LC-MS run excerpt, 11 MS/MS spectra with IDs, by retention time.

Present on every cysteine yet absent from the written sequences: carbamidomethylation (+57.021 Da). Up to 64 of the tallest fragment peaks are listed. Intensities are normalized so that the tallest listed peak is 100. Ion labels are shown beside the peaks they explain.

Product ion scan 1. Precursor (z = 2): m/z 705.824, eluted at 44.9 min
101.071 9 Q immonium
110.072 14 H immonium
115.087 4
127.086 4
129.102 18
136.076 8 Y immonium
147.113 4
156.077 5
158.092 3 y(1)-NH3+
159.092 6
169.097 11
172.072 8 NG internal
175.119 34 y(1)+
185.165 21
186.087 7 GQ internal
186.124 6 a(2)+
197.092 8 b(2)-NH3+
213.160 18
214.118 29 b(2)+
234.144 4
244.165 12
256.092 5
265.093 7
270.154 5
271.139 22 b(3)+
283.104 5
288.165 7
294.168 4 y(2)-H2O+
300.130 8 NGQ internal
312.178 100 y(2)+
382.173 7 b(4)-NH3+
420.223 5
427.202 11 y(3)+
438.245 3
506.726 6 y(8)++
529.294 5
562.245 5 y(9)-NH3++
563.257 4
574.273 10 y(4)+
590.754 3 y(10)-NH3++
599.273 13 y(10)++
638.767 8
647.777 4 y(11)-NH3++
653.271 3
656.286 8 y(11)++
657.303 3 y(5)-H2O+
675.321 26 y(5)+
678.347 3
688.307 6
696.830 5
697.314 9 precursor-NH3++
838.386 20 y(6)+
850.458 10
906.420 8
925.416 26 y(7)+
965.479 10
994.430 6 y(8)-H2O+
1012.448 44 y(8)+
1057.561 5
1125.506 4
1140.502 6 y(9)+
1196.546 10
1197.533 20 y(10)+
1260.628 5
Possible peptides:
- VNGQSSYTFDHR (confidence 99%)
Modified residues: none | Order not shown by the fragments: none

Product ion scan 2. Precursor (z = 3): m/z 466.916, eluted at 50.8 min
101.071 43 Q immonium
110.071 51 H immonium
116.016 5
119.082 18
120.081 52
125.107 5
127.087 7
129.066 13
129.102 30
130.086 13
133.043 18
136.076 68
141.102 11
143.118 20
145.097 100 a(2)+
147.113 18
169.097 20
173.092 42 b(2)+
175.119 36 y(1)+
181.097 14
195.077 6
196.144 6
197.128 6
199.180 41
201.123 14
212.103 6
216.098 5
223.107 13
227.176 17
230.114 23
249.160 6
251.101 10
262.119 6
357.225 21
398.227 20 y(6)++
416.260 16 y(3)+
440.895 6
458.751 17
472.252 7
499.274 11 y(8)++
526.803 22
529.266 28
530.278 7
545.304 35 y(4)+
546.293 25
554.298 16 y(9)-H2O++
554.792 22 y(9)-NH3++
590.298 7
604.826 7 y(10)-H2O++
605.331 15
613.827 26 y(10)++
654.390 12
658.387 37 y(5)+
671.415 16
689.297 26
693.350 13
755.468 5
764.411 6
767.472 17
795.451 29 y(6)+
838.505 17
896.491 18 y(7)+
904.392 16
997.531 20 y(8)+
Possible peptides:
- TATQTTHLELQR (confidence 99%)
Modified residues: none | Order not shown by the fragments: T1-A2, T3-Q4, L10-Q11

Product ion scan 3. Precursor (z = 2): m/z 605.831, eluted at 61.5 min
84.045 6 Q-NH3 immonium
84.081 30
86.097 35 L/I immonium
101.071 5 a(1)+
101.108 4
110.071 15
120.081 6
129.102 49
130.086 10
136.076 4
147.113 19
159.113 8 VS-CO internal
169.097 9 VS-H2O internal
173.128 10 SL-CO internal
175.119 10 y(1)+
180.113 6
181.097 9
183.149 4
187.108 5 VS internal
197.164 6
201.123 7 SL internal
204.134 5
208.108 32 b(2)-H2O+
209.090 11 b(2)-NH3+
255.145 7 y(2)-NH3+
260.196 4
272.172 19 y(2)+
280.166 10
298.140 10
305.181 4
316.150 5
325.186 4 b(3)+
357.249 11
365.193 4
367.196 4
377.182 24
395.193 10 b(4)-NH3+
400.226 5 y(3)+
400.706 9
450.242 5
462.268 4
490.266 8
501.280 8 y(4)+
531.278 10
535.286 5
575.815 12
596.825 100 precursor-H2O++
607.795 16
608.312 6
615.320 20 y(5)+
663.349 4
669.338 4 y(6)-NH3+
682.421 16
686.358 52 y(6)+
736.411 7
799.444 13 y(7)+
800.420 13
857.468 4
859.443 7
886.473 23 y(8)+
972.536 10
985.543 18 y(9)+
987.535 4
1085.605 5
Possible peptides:
- QPVSLANTQPR (confidence 99%)
Modified residues: none | Order not shown by the fragments: Q1-P2

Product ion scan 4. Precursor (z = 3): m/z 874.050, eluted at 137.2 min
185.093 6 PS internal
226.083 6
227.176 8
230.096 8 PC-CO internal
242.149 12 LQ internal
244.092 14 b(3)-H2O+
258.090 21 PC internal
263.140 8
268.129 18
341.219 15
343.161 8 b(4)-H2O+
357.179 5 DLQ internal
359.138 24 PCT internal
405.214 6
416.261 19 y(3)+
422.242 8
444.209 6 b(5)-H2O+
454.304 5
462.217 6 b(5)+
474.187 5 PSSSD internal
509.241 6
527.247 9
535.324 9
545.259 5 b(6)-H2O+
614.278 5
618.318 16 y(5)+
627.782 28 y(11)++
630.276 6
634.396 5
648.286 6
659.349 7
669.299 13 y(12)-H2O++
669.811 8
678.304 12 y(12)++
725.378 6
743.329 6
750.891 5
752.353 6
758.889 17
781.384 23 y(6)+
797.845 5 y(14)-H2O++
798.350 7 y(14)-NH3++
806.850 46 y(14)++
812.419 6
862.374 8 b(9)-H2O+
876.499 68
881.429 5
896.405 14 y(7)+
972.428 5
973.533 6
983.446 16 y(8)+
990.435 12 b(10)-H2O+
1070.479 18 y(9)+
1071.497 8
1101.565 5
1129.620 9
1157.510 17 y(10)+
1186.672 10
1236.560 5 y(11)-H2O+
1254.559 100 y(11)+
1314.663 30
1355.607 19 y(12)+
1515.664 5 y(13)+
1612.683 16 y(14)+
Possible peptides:
- SSSVTTSETQPCTPSSSDYSDLQR (confidence 99%)
Modified residues: only the fixed ones | Order not shown by the fragments: S1-T5, T6-Q10, S20-D21, L22-R24

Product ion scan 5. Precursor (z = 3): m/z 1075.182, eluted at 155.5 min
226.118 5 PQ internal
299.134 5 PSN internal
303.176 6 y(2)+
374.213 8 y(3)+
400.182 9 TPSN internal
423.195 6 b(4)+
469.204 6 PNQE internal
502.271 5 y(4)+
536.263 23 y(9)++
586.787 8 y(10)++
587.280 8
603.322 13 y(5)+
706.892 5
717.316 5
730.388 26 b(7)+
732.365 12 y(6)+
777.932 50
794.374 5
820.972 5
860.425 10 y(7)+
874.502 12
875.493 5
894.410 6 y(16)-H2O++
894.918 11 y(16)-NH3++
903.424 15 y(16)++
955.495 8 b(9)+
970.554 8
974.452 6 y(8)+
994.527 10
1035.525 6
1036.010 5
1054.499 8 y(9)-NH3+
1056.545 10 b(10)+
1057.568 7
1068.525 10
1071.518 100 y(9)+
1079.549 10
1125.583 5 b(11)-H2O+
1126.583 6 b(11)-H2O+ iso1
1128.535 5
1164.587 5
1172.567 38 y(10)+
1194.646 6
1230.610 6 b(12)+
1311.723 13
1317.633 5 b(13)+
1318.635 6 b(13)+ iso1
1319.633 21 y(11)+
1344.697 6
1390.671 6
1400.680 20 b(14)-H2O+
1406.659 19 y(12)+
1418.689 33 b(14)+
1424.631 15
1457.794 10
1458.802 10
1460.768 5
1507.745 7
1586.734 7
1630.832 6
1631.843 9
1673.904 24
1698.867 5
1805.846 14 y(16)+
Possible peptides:
- AVDHPPLPQTSSSTPSNTSFTPNQETQAQR (confidence 99%)
Modified residues: none | Order not shown by the fragments: A1-H4, P5-L7, P8-Q9, P15-T18, Q29-R30

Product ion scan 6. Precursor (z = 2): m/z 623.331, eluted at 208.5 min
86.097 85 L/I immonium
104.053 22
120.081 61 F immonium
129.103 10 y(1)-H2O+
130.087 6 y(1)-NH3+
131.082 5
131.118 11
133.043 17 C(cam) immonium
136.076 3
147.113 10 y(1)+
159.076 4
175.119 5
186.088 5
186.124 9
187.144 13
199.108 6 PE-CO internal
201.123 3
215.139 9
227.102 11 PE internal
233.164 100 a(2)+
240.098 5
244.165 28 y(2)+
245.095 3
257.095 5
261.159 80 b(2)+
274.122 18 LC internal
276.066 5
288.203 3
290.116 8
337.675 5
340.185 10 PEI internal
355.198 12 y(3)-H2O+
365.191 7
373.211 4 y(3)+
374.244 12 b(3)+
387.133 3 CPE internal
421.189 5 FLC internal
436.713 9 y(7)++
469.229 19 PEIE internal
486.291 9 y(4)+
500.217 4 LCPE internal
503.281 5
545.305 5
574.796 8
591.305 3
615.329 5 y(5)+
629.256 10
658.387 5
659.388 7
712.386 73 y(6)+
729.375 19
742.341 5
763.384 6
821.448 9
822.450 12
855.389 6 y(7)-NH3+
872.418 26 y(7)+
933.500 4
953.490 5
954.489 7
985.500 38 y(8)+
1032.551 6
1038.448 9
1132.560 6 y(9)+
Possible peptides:
- IFLCPEIEPK (confidence 99%)
Modified residues: only the fixed ones | Order not shown by the fragments: none

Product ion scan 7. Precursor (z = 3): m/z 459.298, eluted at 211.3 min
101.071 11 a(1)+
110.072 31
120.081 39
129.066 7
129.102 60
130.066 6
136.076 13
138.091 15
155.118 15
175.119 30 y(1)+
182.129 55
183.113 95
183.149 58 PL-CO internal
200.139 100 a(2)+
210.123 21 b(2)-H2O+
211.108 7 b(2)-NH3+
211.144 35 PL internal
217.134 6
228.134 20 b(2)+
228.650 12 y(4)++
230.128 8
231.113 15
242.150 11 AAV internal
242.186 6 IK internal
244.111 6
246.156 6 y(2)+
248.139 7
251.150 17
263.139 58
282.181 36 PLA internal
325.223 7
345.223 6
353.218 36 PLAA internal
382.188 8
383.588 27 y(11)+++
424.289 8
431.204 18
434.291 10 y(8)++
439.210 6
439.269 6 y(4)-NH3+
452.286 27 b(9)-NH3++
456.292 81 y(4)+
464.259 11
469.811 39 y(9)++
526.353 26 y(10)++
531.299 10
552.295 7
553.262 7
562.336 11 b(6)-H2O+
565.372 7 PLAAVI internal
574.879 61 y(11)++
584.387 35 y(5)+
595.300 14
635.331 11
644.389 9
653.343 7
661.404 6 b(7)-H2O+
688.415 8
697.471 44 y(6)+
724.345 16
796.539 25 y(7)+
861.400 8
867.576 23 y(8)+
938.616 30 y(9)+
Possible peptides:
- QVPLAAVIKPLAR (confidence 99%)
Modified residues: none | Order not shown by the fragments: Q1-V2, P10-L11

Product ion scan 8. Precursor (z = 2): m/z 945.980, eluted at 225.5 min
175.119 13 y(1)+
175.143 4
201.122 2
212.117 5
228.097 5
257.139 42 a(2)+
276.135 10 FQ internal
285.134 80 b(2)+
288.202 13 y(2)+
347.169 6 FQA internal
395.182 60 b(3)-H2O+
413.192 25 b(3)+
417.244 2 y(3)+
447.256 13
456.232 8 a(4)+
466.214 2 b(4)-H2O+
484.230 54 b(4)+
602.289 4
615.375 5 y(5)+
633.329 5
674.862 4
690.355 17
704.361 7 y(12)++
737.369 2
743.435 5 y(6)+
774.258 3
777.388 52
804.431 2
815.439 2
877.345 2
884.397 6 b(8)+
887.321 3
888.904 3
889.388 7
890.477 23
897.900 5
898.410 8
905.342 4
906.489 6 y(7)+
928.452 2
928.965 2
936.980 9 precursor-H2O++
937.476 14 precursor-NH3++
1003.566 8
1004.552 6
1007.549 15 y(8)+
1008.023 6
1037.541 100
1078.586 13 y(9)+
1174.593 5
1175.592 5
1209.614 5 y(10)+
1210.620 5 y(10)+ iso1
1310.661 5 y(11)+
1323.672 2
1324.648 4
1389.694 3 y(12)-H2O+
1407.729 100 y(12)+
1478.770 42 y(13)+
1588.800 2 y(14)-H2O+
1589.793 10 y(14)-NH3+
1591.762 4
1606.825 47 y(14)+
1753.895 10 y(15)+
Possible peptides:
- HFQAPTMATYQVVELR (confidence 99%)
Modified residues: none | Order not shown by the fragments: none

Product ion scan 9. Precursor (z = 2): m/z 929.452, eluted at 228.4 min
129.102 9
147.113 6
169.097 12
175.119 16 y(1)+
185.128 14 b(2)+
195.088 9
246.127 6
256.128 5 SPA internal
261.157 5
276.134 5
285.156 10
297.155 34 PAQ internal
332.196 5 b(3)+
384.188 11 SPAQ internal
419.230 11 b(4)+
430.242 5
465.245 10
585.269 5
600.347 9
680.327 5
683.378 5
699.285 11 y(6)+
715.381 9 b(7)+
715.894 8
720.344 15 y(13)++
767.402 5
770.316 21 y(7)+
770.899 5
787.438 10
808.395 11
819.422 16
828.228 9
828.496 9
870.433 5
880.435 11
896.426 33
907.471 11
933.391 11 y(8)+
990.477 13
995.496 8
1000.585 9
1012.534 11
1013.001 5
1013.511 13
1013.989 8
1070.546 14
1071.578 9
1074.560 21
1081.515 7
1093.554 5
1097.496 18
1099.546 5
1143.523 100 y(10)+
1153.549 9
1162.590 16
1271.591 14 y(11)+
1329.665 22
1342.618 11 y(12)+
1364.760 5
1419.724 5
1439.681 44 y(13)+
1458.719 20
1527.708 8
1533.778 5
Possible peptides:
- IAFSPAQPLYACGSYGR (confidence 99%)
Modified residues: only the fixed ones | Order not shown by the fragments: I1-A2, P8-L9, C12-G16

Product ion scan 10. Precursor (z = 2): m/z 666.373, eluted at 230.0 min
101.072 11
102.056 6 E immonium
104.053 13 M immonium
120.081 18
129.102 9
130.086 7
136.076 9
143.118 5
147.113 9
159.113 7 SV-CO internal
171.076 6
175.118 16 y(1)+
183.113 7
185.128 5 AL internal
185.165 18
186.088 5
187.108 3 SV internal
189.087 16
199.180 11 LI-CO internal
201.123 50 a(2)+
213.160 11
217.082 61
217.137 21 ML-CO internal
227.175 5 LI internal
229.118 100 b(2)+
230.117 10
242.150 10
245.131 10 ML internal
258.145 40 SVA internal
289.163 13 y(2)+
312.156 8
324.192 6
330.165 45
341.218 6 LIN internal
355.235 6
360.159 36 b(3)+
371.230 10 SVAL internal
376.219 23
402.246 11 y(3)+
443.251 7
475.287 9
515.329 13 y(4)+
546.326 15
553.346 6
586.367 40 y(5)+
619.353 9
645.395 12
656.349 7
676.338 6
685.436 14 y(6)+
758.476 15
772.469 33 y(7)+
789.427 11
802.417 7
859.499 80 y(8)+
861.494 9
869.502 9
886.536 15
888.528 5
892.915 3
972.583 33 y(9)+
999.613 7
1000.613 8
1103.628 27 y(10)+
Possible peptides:
- VEMLSSVALINR (confidence 99%)
Modified residues: none | Order not shown by the fragments: V1-E2
Another precursor seems to contribute: SELIQLVAVTQK [z=2] - 147.113 -> y(1)+, 217.082 -> b(2)+, 330.165 -> b(3)+, 376.219 -> y(3)+, 443.251 -> b(4)+, 475.287 -> y(4)+, 546.326 -> y(5)+, 645.395 -> y(6)+, 758.476 -> y(7)+, 886.536 -> y(8)+, 999.613 -> y(9)+

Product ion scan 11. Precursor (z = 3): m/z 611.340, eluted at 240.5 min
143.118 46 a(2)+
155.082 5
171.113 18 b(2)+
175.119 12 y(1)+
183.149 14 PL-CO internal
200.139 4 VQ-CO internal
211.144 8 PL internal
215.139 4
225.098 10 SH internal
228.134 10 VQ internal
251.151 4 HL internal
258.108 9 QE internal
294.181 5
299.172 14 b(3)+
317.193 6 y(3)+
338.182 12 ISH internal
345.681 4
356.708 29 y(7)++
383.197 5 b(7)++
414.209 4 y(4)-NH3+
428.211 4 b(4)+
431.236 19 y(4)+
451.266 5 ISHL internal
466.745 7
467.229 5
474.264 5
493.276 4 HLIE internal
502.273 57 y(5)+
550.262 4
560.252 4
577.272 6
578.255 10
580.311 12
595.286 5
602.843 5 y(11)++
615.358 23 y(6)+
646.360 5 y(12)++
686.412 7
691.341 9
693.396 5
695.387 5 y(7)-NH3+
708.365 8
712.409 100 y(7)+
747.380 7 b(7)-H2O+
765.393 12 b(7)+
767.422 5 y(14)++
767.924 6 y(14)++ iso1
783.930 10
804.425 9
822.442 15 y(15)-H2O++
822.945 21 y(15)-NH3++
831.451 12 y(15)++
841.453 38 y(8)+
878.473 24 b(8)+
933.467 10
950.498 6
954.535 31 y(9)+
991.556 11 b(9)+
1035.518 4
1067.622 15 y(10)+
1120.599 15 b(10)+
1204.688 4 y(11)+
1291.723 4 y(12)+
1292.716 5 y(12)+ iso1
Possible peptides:
- AVQEISHLIEPLANAAR (confidence 99%)
Modified residues: none | Order not shown by the fragments: A1-V2

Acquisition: The sample comes from Homo sapiens. Experimental condition: material: peripheral blood mononuclear cell nuclear extract; treatment: none (nuclear proteome); extract: nuclear extract, FASP digest; method: label-free, SAX fractionation; fraction: SAX pH 11. Fragmentation technique: HCD.